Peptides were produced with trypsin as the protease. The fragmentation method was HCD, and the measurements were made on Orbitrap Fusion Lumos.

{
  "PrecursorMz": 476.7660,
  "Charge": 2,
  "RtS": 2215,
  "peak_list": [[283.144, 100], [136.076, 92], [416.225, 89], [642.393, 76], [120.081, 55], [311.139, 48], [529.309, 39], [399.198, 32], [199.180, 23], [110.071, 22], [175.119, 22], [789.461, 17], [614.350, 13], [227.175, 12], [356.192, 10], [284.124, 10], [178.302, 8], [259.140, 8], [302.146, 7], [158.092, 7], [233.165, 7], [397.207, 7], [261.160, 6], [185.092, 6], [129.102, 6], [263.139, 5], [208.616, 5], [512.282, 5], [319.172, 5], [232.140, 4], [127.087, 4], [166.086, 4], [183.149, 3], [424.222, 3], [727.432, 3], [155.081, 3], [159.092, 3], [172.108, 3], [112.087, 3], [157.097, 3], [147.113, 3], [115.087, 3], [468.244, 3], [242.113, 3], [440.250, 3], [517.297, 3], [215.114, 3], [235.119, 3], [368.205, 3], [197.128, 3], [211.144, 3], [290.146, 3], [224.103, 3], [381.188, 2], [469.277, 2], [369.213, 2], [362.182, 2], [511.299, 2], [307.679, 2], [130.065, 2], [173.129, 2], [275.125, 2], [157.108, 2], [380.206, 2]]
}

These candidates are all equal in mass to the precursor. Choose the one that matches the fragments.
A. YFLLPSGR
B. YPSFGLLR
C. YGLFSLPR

(A)

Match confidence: near certain, 99%
Peak labels: 112.09 is imm. R-NH3, 120.08 is imm. F, 136.08 is imm. Y, 157.10 is int PS-CO, 157.11 is y1-H2O, 158.09 is y1-NH3, 175.12 is y1, 183.15 is int LP-CO, 185.09 is int PS, 199.18 is int LL-CO, 208.62 is y4++, 211.14 is int LP, 215.11 is y2-NH3, 224.10 is int PSG-H2O, 227.18 is int LL, 232.14 is y2, 233.17 is int FL-CO, 242.11 is int PSG, 261.16 is int FL, 283.14 is a2, 302.15 is y3-NH3, 311.14 is b2, 319.17 is y3, 399.20 is y4-NH3, 416.23 is y4, 424.22 is b3, 511.30 is y5-H2O, 512.28 is y5-NH3, 529.31 is y5, 642.39 is y6, 789.46 is y7